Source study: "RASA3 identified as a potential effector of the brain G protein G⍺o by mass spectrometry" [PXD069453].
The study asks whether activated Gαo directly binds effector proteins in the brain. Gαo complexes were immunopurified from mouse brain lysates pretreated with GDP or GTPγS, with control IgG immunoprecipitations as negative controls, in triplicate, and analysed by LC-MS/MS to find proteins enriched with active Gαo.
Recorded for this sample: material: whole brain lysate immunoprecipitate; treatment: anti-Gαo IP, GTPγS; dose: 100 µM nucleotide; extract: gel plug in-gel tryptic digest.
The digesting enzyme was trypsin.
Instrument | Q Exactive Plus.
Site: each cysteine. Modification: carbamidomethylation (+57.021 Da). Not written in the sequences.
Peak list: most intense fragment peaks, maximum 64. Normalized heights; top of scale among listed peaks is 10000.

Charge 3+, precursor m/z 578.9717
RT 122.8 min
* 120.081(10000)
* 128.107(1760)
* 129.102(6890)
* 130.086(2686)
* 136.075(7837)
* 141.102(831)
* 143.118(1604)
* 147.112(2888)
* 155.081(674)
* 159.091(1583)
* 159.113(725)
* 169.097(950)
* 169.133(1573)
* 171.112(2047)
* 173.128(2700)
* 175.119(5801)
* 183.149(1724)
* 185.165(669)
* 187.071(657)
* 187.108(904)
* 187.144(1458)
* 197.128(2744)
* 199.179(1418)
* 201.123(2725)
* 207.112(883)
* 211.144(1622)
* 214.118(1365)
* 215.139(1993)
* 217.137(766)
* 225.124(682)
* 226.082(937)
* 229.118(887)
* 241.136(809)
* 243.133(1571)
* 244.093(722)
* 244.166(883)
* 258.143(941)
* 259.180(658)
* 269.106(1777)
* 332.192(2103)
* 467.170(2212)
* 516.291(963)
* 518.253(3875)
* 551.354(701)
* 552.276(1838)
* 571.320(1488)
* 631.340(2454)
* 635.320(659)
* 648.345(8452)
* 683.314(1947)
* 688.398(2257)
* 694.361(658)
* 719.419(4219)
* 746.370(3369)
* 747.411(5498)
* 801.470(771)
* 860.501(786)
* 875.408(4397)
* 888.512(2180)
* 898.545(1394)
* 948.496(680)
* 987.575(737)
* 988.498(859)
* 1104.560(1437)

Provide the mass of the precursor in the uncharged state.
(m/z − 1.00728) × 3 = 1733.893 Da.

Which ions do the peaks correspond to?
ion	m/z
y(1)-H2O	129.102
y(1)-NH3	130.086
imm(Y)	136.075
y(1)	147.112
int. GEG-H2O	226.082
int. GEG	244.093
y(2)-NH3	258.143
y(3)	332.192
b(4)-H2O	516.291
y(5)	518.253
y(6)	631.340
b(5)	648.345
a(6)	719.419
y(7)	746.370
b(6)	747.411
b(7)	860.501
y(8)	875.408
y(9)	988.498
b(9)	1104.560

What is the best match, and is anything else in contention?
{"RYTLNVLEDLGEGQK": 0.99}

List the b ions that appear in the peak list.
b5, b6, b7 and b9.

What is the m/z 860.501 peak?
m/z: 860.501 | Ion: b(7) | Description: the first 7 residues (RYTLNVL), charge 1+